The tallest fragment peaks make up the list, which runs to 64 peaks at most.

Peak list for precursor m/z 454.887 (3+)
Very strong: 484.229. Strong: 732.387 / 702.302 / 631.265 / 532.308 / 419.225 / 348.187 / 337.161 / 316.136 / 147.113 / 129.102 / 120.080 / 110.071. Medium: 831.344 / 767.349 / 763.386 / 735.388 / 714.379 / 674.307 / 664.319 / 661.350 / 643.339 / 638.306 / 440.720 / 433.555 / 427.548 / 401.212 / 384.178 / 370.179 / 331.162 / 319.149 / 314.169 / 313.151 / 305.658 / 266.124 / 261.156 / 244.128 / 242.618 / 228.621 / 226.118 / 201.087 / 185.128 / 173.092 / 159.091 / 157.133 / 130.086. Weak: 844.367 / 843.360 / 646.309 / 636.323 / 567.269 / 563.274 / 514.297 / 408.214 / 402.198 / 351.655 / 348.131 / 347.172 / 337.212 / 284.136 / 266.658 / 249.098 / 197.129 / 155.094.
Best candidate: HQAFM(+15.99)AELASNK
How sure: 0.99
Elemental formula: C58H91N17O19S; Monoisotopic mass: 1361.6398 Da; Intensity explained: 81%; Cleavages seen: 10 of 11; Neutral mass: 1361.639 Da; Order taken from the database: H1-Q2
Labelled peaks: 110.071 imm(H), 120.080 imm(F), 129.102 y1-H2O, 130.086 y1-NH3, 147.113 y1, 157.133 internal-LA-CO, 173.092 internal-AE-CO, 185.128 internal-LA, 201.087 internal-AE, 242.618 b4 2+, 244.128 y2-NH3, 249.098 b2-NH3, 261.156 y2, 266.124 b2, 266.658 y5 2+, 314.169 internal-AEL, 316.136 b5 2+, 319.149 b3-H2O, 331.162 y3-NH3, 337.161 b3, 347.172 internal-QAF, 348.187 y3, 351.655 b6 2+, 401.212 y4-H2O, 402.198 y4-NH3, 419.225 y4, 433.555 precursor-CH4SO 3+, 484.229 b4, 514.297 y5-H2O, 532.308 y5, 567.269 b5-CH4SO, 631.265 b5, 638.306 b6-CH4SO, 643.339 y6-H2O, 661.350 y6, 674.307 a6, 702.302 b6, 714.379 y7-H2O, 732.387 y7, 767.349 b7-CH4SO, 831.344 b7

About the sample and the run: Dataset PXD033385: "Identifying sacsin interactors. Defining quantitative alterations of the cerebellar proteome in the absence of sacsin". Organisms in this study: Homo sapiens and Mus musculus. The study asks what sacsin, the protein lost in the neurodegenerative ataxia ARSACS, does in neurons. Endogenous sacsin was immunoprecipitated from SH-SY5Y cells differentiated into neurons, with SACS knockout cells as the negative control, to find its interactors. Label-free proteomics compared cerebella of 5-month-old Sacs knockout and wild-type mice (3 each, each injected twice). Conditions of this sample: strain: C57BL/6; material: cerebellum; genotype: Sacs knockout; extract: whole tissue lysate (8 M urea); method: Orbitrap Exploris 480. Enzyme used for proteolysis: trypsin. How were the ions fragmented? By HCD.